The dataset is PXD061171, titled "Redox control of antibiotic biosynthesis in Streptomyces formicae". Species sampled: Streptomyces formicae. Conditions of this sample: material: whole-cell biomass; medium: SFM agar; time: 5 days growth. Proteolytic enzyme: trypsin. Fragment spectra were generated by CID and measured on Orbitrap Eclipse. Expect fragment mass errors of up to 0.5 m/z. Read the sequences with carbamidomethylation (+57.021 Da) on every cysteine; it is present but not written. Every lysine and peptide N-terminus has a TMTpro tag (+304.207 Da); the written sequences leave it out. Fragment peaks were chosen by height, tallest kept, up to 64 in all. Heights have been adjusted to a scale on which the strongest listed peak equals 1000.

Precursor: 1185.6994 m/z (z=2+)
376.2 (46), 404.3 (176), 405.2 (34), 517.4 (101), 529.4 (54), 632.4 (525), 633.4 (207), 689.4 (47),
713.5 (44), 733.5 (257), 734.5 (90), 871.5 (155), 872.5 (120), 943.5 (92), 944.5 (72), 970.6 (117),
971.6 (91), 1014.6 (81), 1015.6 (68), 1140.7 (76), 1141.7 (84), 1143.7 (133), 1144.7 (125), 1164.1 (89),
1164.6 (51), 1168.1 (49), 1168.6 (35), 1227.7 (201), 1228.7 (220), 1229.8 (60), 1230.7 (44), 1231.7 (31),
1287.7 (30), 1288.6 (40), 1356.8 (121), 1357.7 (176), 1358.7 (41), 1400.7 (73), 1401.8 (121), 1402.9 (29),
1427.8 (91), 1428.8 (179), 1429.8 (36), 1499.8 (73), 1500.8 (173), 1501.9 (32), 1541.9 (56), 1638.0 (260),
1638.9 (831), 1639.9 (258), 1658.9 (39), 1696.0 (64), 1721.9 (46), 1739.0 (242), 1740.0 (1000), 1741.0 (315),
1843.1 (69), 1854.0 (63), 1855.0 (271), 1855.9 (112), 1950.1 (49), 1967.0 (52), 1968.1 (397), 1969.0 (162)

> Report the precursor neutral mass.
M = (m/z − 1.00728) × 2 = 2369.384 Da.

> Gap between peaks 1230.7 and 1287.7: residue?
The separation is 57.0, consistent with glycine (G) at residue mass 57.0.

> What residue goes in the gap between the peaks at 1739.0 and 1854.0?
Subtraction gives 115.0, which matches the residue mass of aspartate (D) (115.0).

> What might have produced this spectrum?
VIDTPLAESGIVGTAIGLALR [almost certain]

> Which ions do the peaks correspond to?
y5 529.4, y7 +AI 713.5, y9 +GT 871.5, y10 +V 970.6, y12 +GI 1140.7, y13 +S 1227.7, y14 +E 1356.8, y15 +A 1427.8, y17 +PL 1638.0, y18 +T 1739.0, y19 +D 1854.0, y20 +I 1967.0, b1 +V 404.3, b2 +I 517.4, b3 +D 632.4, b4 +T 733.5, b6 +PL 943.5, b7 +A 1014.6, b8 +E 1143.7, b9 +S 1230.7, b10 +G 1287.7, b11 +I 1400.7, b12 +V 1499.8, y18-NH3 1721.9, y20-NH3 1950.1, a1 376.2, b1 M+1 405.2, b3 M+1 633.4, b4 M+1 734.5, y10 M+1 971.6, b9 M+1 1231.7

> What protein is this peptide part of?
Pyruvate dehydrogenase E1 component beta subunit (KY5_4134, A0A291QC07), residues 55 to 75; number of other genes with the same peptide: 1.

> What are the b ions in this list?
b1, b2, b3, b4, b6, b7, b8, b9, b10, b11 and b12.